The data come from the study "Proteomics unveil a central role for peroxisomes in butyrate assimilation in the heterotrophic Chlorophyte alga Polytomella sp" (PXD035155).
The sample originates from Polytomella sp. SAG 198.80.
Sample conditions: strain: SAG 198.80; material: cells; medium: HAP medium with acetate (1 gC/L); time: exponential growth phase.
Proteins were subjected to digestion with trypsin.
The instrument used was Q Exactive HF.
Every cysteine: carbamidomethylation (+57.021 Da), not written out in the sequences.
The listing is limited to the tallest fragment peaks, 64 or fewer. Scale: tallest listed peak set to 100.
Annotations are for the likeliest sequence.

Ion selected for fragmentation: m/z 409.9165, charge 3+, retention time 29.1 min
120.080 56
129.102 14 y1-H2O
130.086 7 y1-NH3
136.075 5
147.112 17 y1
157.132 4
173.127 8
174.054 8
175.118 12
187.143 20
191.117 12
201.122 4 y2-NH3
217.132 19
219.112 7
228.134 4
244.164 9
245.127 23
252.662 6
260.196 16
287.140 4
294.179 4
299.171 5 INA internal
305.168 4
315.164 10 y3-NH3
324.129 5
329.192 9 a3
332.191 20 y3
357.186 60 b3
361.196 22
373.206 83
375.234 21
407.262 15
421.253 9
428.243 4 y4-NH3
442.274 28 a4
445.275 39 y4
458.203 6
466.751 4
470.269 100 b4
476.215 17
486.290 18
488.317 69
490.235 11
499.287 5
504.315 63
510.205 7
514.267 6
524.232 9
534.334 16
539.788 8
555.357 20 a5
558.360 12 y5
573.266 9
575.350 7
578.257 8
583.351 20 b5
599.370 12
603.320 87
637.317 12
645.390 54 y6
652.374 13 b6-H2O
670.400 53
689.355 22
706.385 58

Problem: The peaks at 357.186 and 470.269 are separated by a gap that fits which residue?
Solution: It works out to 113.083, which fits leucine or isoleucine (L/I) (residue mass 113.084).

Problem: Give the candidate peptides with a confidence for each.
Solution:
1) RAELLSIINAK (confident)

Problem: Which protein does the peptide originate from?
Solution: Large ribosomal subunit protein uL29m (PPAR00522_LOCUS17029, A0A7S0VDR6, Polytomella parva), residues 167 to 177.

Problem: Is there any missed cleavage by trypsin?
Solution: Yes, 1; the enzyme did not cut after R1.

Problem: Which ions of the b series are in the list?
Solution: b3, b4 and b5.

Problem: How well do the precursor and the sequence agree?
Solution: Theoretical m/z 409.9188; mass error -5.7 ppm.